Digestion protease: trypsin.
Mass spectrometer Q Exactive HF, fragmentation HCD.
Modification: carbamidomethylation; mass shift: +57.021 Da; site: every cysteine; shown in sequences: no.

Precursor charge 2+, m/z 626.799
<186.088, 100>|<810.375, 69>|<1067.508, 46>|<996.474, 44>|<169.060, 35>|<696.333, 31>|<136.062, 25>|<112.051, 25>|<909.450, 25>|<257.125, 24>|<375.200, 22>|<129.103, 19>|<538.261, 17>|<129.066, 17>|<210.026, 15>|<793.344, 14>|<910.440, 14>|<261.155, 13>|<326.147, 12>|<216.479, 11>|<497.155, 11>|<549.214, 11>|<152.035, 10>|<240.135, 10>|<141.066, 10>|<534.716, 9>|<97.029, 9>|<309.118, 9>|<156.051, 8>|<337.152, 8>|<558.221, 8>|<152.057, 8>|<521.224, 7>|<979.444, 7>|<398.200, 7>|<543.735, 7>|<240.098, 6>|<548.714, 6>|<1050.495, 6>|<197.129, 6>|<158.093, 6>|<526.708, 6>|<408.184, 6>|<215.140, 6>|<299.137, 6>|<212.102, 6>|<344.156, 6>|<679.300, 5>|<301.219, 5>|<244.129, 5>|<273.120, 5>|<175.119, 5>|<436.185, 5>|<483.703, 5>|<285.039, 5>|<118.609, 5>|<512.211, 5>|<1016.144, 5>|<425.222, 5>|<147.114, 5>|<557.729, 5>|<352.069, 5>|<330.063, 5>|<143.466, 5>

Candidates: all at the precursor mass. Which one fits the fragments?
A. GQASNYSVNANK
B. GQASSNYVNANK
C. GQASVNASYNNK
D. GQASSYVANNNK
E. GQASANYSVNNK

Candidate C. Matched b and y fragment ions: 9 for A, 8 for B, 12 for C, 9 for D and 9 for E.

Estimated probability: 99%
Fragment matches: b2 186.088 | y7 810.375 | y10 1067.508 | y9 996.474 | b2-NH3 169.060 | y6 696.333 | y8 909.450 | b3 257.125 | y3 375.200 | y1-H2O 129.103 | y4 538.261 | y7-NH3 793.344 | y2 261.155 | b4-H2O 326.147 | y9-NH3 979.444 | b3-NH3 240.098 | y10-NH3 1050.495 | a2 158.093 | b4 344.156 | y6-NH3 679.300 | y2-NH3 244.129 | internal NAS 273.120 | internal NASY 436.185 | b5-H2O 425.222 | y1 147.114